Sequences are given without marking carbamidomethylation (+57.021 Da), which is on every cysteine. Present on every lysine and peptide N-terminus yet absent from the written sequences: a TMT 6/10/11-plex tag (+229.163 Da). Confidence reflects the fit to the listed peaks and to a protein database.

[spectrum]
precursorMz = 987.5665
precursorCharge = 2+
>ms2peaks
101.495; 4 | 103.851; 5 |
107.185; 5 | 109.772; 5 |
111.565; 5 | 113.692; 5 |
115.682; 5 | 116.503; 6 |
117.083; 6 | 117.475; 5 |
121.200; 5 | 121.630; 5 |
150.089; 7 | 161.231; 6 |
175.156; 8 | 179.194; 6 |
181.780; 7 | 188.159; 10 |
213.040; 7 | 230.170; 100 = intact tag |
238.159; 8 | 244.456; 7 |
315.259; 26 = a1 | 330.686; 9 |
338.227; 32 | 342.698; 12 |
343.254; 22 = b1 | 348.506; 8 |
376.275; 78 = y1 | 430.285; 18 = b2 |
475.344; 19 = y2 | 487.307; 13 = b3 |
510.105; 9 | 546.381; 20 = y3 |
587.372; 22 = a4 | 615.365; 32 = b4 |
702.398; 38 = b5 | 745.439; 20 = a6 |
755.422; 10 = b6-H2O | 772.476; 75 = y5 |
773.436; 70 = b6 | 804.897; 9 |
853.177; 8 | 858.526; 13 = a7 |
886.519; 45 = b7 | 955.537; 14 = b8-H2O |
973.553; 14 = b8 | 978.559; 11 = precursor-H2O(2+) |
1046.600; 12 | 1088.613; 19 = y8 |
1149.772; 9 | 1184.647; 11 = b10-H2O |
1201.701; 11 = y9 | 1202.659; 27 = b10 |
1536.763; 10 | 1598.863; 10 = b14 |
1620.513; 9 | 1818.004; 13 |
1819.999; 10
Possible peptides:
1. LSGQSAISTQPEAVK | near certain
Modifications: only the fixed ones
Chemical formula: C80[13C]8H150N20[15N]2O28
Cleavages seen: 12 of 14
Source protein: Microtubule-actin cross-linking factor 1, isoforms 1/2/3/4 (Macf1, Q9QXZ0)
Taxon: Mus musculus
Neutral mass: 1973.118 Da

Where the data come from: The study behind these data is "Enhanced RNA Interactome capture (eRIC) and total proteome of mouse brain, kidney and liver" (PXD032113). Sampled organism(s): Mus musculus. The sample: strain: C57BL/6J; genotype: wild type. The sample was digested using trypsin. Data were collected on Orbitrap Fusion Lumos.